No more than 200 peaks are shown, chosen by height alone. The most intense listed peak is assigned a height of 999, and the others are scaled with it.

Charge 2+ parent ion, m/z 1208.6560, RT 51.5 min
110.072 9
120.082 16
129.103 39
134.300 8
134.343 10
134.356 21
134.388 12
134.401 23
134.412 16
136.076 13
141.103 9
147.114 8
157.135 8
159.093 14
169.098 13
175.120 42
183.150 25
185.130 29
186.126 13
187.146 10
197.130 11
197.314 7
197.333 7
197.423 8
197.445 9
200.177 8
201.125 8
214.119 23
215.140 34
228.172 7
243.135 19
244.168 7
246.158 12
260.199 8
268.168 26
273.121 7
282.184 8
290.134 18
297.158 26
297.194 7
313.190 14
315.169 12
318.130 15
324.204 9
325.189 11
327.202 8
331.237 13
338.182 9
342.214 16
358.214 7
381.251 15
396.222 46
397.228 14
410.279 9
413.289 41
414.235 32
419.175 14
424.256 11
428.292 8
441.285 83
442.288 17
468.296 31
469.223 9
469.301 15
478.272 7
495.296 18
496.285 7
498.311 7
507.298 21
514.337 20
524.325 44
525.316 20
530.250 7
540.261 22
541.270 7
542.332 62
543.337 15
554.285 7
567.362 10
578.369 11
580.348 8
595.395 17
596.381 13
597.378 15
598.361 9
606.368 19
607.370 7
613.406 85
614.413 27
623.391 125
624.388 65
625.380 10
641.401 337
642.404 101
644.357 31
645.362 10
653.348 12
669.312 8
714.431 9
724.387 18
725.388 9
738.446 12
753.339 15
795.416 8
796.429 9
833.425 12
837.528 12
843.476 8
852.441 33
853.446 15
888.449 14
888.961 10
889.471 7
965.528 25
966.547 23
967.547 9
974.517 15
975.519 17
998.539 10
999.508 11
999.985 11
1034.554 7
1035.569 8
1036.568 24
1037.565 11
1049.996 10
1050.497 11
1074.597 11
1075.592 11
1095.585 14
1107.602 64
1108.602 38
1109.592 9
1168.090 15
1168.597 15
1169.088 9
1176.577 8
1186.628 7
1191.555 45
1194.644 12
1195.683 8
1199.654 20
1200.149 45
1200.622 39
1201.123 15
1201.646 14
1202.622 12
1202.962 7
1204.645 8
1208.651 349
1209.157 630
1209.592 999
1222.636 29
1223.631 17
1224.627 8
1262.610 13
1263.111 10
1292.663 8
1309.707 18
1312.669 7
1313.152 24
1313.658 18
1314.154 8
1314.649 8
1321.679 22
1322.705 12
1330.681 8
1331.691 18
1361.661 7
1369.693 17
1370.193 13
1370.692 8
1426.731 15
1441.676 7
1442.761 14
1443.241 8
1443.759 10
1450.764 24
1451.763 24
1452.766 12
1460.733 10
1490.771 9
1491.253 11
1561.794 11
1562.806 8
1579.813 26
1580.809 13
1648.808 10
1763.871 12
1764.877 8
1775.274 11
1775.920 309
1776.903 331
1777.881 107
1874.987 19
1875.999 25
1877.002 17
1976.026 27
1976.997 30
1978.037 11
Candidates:
1. KVNVTVPVEEVDAALGAAIAMYR - confident
PTMs: none; Cleavages seen: 21 of 22; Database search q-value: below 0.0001; Source protein: Trigger factor (tig, Q72CE9); Protein positions: 14-36; Measured neutral mass: 2415.297 Da
Peak identities:
136.08: imm. Y
157.14: int AL-CO
175.12: y1
185.13: int AL
186.13: int VN-CO
197.13: int VP
200.18: a2
201.13: int VT
214.12: int VN
228.17: b2
297.16: int NVT-H2O
313.19: int VNV
315.17: int NVT
324.20: b3-H2O
325.19: b3-NH3
327.20: int AAIA
338.18: y2
342.21: b3
413.29: a4
414.24: int VNVT
424.26: b4-NH3
441.29: b4
442.29: b4+i
469.22: y3
514.34: a5
524.33: b5-H2O
525.32: b5-NH3
540.26: y4
542.33: b5
543.34: b5+i
554.29: int PVEEV
613.41: a6
614.41: a6+i
623.39: b6-H2O
641.40: b6
642.40: b6+i
653.35: y5
669.31: int PVEEVD
724.39: y6
725.39: y6+i
738.45: b7
795.42: y7
837.53: b8
852.44: y8
853.45: y8+i
888.45: y17^2
965.53: y9
966.55: b9
967.55: b9+i
1036.57: y10
1037.57: y10+i
1107.60: y11
1108.60: y11+i
1199.65: prec-H2O^2
1200.15: prec-NH3^2
1208.65: prec^2
1209.16: prec^2+i
1222.64: y12
1223.63: y12+i
1224.63: y12+2i
1292.66: b12-NH3
1309.71: b12
1321.68: y13
1450.76: y14
1451.76: y14+i
1452.77: y14+2i
1561.79: y15-H2O
1562.81: y15-H2O+i
1579.81: y15
1580.81: y15+i
1775.92: y17
1874.99: y18
1876.00: y18+i
1877.00: y18+2i
1976.03: y19

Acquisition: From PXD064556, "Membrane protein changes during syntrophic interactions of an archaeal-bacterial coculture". Species listed for the study: Nitratidesulfovibrio vulgaris str. Hildenborough and Methanococcus maripaludis S2. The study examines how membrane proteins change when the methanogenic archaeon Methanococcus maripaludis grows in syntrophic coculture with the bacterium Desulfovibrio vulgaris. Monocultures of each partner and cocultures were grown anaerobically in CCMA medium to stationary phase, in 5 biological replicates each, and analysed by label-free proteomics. Proteolytic enzyme: trypsin. Data were collected with HCD fragmentation on Orbitrap Exploris 480.